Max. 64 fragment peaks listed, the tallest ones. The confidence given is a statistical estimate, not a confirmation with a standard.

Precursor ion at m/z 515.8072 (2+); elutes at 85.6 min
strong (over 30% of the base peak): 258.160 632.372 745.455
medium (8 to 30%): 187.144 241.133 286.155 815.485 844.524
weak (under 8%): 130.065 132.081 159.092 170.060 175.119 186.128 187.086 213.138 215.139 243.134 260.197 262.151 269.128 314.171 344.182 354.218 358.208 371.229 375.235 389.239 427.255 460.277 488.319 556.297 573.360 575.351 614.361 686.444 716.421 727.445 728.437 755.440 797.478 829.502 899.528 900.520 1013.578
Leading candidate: WVIGSILSR
Estimated confidence: 0.99
Also possible: nothing close
Mods: none
Elemental formula: C48H79N13O12
Calculated monoisotopic mass: 1029.5971 Da
Explained intensity: 70%
Precursor neutral mass: 1029.600 Da
Residues whose order the peaks leave open: none
Assignments:
159.092,imm. W
175.119,y1
258.160,a2
262.151,y2
286.155,b2
358.208,y3-NH3
371.229,int IGSI
375.235,y3
488.319,y4
575.351,y5
614.361,y6-H2O
632.372,y6
727.445,y7-H2O
728.437,y7-NH3
745.455,y7
844.524,y8

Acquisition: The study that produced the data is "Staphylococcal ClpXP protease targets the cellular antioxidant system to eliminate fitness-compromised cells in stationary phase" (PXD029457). Biological source: Staphylococcus aureus. The peptides result from digestion with trypsin. The instrument in this experiment was Orbitrap Fusion Lumos.